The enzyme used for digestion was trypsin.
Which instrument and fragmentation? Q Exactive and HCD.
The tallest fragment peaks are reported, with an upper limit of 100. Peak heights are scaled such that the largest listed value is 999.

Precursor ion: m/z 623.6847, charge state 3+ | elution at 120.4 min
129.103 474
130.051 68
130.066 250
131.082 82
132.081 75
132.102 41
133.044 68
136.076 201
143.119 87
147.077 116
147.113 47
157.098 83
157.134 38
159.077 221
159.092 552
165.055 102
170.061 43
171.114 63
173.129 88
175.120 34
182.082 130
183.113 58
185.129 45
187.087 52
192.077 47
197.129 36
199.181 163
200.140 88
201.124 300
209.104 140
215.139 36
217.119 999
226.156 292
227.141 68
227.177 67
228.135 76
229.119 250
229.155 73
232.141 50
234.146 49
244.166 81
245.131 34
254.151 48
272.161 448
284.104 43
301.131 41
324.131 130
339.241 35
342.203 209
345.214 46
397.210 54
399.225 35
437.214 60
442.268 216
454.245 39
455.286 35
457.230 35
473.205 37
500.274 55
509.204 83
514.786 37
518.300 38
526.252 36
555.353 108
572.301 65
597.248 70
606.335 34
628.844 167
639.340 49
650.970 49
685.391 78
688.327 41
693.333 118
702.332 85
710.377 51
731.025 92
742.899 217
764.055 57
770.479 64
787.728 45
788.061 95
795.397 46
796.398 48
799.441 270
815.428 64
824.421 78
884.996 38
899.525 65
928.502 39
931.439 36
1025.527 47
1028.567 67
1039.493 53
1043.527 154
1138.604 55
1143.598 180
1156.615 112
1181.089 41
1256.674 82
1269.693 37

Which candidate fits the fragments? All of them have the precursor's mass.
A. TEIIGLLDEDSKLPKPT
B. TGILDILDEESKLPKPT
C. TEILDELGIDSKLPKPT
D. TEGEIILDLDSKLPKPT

B

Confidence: very high
Peak labels:
m/z 217.119: y2
m/z 272.161: b3
m/z 799.441: y14(2+)
m/z 159.077: b2
m/z 742.899: y13(2+)
m/z 442.268: y4
m/z 342.203: ILD internal
m/z 1143.598: y10
m/z 628.844: y11(2+)
m/z 555.353: y5
m/z 131.082: a2
m/z 1256.674: y11
m/z 244.166: a3
m/z 685.391: y12(2+)
m/z 1028.567: y9
m/z 572.301: y10(2+)
m/z 899.525: y8
m/z 770.479: y7
m/z 500.274: b5
m/z 254.151: b3-H2O
m/z 345.214: y3
m/z 514.786: y9(2+)
m/z 339.241: KLP internal
m/z 455.286: ILDI internal
m/z 457.230: DILD internal
m/z 399.225: GILD internal